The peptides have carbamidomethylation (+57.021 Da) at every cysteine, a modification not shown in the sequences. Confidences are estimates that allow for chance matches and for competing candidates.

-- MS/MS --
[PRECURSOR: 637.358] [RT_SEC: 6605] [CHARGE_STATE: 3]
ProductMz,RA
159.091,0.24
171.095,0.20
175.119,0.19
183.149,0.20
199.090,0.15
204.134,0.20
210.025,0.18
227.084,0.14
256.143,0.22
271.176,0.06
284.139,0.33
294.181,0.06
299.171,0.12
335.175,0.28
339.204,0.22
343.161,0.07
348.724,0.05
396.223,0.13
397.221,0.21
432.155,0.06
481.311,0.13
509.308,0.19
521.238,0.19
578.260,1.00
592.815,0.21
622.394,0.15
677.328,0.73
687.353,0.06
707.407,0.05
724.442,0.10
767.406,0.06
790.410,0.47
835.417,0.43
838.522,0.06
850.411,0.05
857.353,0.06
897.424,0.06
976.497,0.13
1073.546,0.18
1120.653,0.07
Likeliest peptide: SKPIQGLLPWLVGGEMGK (prob. 0.99)
Modified residues: none; Molecular formula: C88H144N22O23S; Theoretical neutral mass: 1909.0495 Da; Backbone bonds with an ion: 9 of 17; Protein match: Vitamin K-dependent protein C (proc, A0A1S3LUK3); Location: 184-201; Taxon: Salmo salar; Neutral mass: 1909.052 Da; Termini: one end was not made by the enzyme; Residues whose order the peaks leave open: S1-L7, G14-E15, G17-K18
Peak labels:
ion	m/z
imm. W	159.091
y2	204.134
int(PW-CO)	256.143
int(PW)	284.139
int(IQG)	299.171
y3	335.175
int(PIQ)	339.204
int(VGGE)	343.161
int(PIQG)	396.223
int(LPW)	397.221
int(PIQGL)	509.308
y5	521.238
y6	578.260
int(PIQGLL)	622.394
y7	677.328
b7-NH3	707.407
b7	724.442
y8	790.410
y9	976.497
y10	1073.546
b10	1120.653

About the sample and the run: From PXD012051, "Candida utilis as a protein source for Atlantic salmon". The biological source of the sample is Salmo salar. Sample details: material: blood plasma. The digesting enzyme was trypsin. For these measurements the instrument was Q Exactive.